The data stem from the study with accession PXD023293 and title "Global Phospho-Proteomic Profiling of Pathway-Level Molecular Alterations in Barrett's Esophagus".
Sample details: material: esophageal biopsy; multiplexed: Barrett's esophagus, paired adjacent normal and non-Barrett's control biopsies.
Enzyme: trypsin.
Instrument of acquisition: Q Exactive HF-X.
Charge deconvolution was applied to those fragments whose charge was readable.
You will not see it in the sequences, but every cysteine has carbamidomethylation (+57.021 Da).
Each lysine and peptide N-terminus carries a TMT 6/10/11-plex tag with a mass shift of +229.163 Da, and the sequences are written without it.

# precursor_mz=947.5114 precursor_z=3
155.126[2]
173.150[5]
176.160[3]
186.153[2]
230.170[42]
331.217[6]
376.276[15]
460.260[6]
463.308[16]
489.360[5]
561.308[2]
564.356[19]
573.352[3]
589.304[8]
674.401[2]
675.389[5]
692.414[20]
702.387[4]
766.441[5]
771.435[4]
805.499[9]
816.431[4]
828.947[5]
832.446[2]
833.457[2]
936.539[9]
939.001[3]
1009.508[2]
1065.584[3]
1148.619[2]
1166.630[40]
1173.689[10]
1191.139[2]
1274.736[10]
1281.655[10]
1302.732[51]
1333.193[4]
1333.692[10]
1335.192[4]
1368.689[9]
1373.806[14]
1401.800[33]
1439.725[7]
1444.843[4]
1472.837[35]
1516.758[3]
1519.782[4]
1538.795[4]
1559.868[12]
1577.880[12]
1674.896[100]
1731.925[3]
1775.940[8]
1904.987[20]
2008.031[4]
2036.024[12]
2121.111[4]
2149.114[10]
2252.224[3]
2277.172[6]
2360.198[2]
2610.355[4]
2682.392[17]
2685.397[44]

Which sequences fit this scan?
TEELNKEVASN[Deamidated]TEMIQTSK
Probability: 99%
Lower-ranked matches: none

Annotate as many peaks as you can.
1674.90 = b11 | 1302.73 = b7 | 230.17 = intact tag | 1166.63 = y8 | 1472.84 = b9 | 1401.80 = b8 | 692.41 = y4 | 1904.99 = b13 | 564.36 = y3 | 463.31 = y2 | 376.28 = y1 | 1373.81 = a8 | 2036.02 = b14 | 1559.87 = b10 | 2149.11 = b15 | 1173.69 = b6 | 1281.66 = y9 | 1274.74 = a7 | 936.54 = y6 | 1368.69 = y10 | 805.50 = y5 | 589.30 = b3 | 1775.94 = b12 | 1439.73 = y11 | 460.26 = b2 | 331.22 = b1 | 2277.17 = b16 | 675.39 = y4-NH3 | 828.95 = b11-H2O 2+ | 1444.84 = a9 | 2121.11 = y15-H2O | 702.39 = b4 | 816.43 = b5 | 771.44 = b10-H2O 2+ | 2008.03 = a14 | 1538.80 = y12 | 2252.22 = y16 | 1065.58 = y7 | 1148.62 = y8-H2O | 2360.20 = b17-H2O | 561.31 = a3 | 1191.14 = y17 2+ | 1009.51 = b14-H2O 2+ | 674.40 = y4-H2O

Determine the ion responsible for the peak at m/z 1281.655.
Assignment for m/z 1281.655: y9, i.e. the last 9 residues (NTEMIQTSK), charge 1+.